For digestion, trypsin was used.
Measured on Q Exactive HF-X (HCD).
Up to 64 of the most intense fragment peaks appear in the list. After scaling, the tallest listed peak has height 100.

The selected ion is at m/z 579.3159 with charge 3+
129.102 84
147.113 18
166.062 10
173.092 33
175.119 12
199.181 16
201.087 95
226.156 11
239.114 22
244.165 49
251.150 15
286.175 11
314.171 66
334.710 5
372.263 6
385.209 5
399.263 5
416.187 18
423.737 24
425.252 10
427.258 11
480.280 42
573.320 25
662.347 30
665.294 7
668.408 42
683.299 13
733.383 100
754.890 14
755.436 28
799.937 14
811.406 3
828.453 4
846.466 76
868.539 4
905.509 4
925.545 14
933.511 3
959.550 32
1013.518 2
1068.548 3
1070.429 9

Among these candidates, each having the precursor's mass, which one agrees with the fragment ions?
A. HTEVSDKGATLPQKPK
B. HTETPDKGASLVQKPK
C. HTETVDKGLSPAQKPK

The answer is C, HTETVDKGLSPAQKPK.

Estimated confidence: almost certain, 99%
Peak assignments: 129.102 -> y1-H2O | 244.165 -> y2 | 668.408 -> y6 | 755.436 -> y7 | 573.320 -> precursor-H2O³⁺ | 239.114 -> b2 | 147.113 -> y1 | 925.545 -> y9 | 799.937 -> y15²⁺ | 683.299 -> b6 | 226.156 -> y2-H2O | 425.252 -> PAQK internal | 665.294 -> b6-H2O | 372.263 -> y3 | 334.710 -> y6²⁺ | 868.539 -> y8 | 1068.548 -> b10 | 811.406 -> b7